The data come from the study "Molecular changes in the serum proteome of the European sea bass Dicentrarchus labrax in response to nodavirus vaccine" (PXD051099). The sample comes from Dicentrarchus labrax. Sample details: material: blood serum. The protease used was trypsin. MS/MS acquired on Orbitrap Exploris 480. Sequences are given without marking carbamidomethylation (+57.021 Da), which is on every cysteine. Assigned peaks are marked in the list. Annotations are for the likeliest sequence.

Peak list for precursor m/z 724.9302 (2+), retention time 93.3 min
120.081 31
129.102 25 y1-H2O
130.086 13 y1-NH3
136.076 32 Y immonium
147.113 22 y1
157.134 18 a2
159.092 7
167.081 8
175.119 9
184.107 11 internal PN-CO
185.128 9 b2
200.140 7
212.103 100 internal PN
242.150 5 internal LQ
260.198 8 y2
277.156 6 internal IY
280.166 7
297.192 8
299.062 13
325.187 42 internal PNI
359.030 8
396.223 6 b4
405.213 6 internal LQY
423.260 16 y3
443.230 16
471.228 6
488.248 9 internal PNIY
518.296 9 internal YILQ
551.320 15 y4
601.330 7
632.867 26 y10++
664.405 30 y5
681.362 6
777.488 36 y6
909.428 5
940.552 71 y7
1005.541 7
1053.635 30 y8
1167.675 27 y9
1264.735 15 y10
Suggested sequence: LAPNIYILQYLK [99%]
PTMs: none
Theoretical neutral mass: 1447.8439 Da
Precursor mass error: +1.4 ppm
Share of listed intensity explained: 80%
Bonds covered: 10 of 11
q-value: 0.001
Specificity: one end was not made by the enzyme